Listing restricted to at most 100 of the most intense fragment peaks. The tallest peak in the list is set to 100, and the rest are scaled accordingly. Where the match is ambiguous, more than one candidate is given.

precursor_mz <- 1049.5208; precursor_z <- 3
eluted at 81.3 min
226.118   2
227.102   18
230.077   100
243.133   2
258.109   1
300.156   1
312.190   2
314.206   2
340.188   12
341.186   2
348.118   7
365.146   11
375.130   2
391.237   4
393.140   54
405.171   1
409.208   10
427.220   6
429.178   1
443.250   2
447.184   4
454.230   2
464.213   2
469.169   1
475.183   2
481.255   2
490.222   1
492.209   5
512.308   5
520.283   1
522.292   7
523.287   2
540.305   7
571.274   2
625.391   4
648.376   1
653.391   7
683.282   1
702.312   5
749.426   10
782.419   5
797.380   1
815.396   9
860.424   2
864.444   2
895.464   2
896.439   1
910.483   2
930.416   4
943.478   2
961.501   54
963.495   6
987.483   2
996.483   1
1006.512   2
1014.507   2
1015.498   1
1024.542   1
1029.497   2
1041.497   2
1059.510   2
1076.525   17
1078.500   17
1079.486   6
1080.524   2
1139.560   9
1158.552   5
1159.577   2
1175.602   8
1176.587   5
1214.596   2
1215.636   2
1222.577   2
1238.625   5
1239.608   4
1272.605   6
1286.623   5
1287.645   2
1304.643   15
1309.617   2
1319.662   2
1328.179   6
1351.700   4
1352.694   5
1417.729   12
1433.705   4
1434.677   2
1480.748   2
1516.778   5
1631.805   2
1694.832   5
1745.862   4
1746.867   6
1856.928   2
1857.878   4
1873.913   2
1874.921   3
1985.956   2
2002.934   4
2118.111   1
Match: DNYVPEISLLEQNDVIEVDPDTKEMLK [0.99]
Elemental formula: C137H220N32O50S
Monoisotopic mass: 3145.5377 Da
Mass error: +0.9 ppm
Share of listed intensity explained: 68%
Bond coverage: 18 of 26
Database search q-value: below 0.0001
Neutral mass: 3145.541 Da
Stretches of unproven order: D1-N2, P5-L10, M25-K27
Explained peaks:
internal PE: 227.102
b2: 230.077
internal EI: 243.133
internal EQ: 258.109
internal ISL: 314.206
internal PEI: 340.188
a3: 365.146
b3-H2O: 375.130
y3: 391.237
b3: 393.140
internal PEIS: 427.220
internal EISL: 443.250
a4: 464.213
b4-NH3: 475.183
y8²⁺: 481.255
b4: 492.209
y4: 520.283
internal PEISL: 540.305
internal PDTKE: 571.274
y5: 648.376
internal PEISLL: 653.391
internal PDTKEM: 702.312
y6: 749.426
y7: 864.444
y8-H2O: 943.478
y8: 961.501
y9-NH3: 1059.510
y9: 1076.525
y10-NH3: 1158.552
y10: 1175.602
y11-H2O: 1286.623
y11: 1304.643
y23-NH3²⁺: 1319.662
y23²⁺: 1328.179
y12: 1417.729
y13: 1516.778
y14: 1631.805
y15: 1745.862
y15 13C: 1746.867
y16-NH3: 1856.928
y16: 1873.913
y16 13C: 1874.921
y17-NH3: 1985.956
y17: 2002.934

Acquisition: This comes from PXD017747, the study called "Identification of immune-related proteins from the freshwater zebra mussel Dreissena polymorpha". Biological source: Dreissena polymorpha. Enzymatic digestion was performed using trypsin. Data acquired on Q Exactive HF.